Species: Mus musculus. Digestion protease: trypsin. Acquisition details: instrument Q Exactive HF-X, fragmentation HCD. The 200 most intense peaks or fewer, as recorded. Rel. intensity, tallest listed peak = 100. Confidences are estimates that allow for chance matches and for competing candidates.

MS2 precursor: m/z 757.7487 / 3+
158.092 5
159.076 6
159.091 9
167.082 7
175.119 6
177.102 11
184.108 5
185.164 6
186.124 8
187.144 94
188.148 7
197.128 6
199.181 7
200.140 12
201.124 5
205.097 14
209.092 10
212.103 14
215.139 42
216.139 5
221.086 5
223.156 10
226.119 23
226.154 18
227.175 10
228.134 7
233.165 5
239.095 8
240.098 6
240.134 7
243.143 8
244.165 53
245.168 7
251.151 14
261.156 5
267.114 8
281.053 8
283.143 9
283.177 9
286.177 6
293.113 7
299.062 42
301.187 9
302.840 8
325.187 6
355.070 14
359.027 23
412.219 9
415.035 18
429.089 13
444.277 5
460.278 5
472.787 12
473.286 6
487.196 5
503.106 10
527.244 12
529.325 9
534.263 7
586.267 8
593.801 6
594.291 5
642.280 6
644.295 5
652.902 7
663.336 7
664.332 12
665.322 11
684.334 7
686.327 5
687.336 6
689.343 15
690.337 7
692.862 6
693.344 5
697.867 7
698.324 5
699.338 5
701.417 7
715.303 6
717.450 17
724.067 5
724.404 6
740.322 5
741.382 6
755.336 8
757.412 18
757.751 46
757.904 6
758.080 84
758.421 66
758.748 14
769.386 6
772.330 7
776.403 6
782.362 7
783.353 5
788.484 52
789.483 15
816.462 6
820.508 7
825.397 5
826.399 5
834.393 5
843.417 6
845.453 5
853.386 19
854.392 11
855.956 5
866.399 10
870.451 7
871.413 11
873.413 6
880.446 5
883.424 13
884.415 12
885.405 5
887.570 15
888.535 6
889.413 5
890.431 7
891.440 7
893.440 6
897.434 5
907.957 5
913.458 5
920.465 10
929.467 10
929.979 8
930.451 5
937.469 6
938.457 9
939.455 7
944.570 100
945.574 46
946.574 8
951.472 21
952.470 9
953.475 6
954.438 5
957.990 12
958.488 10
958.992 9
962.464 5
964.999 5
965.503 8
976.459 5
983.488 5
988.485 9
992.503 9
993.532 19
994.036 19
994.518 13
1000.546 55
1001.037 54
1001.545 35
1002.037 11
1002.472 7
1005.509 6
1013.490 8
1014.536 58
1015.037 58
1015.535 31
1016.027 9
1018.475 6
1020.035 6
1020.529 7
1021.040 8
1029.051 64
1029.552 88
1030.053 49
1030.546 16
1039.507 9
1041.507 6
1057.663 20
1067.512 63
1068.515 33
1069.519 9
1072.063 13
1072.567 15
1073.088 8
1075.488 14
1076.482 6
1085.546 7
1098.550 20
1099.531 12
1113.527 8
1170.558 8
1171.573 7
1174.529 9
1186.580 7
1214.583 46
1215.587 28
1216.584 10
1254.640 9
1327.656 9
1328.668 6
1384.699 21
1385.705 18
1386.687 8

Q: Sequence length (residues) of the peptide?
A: Peptide length = 20 residues.

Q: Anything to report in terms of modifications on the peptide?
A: No modification to report.

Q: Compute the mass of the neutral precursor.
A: Computed: 2270.224 Da. Method: (m/z − 1.00728) × 3.

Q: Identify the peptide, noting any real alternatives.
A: TLAFERGYEFLGVAFRGLPK, 99%

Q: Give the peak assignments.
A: a2 at 187.144, a2 isotope at 188.148, b2-H2O at 197.128, b2 at 215.139, y2-H2O at 226.154, int(GVA) at 228.134, y2 at 244.165, y2 isotope at 245.168, b3 at 286.177, int(YE) at 293.113, y8²⁺ at 444.277, y9²⁺ at 472.787, y9²⁺ isotope at 473.286, y10²⁺ at 529.325, b9²⁺ at 534.263, b11²⁺ at 664.332, b12-NH3²⁺ at 684.334, y6 at 717.450, y19³⁺ at 724.067, y19³⁺ isotope at 724.404, p³⁺ at 757.751, p³⁺ isotope at 758.080, p³⁺ 2nd isotope at 758.421, b14-NH3²⁺ at 769.386, y7 at 788.484, y7 isotope at 789.483, b8-H2O at 920.465, b16²⁺ at 929.467, b8 at 938.457, b8 isotope at 939.455, y9 at 944.570, y9 isotope at 945.574, y9 2nd isotope at 946.574, b17²⁺ at 957.990, b17²⁺ isotope at 958.488, b17²⁺ 2nd isotope at 958.992, y17²⁺ at 993.532, y17²⁺ isotope at 994.036, b18²⁺ at 1014.536, b18²⁺ isotope at 1015.037, b18²⁺ 2nd isotope at 1015.535, y18-H2O²⁺ at 1020.035, y18-H2O²⁺ isotope at 1020.529, y18-H2O²⁺ 2nd isotope at 1021.040, y18²⁺ at 1029.051, y18²⁺ isotope at 1029.552, y18²⁺ 2nd isotope at 1030.053, y18²⁺ 3rd isotope at 1030.546, y10 at 1057.663, b9 at 1067.512, b9 isotope at 1068.515, b9 2nd isotope at 1069.519, a10 at 1186.580, b10 at 1214.583, b10 isotope at 1215.587, b10 2nd isotope at 1216.584, b11 at 1327.656, b11 isotope at 1328.668, b12 at 1384.699, b12 isotope at 1385.705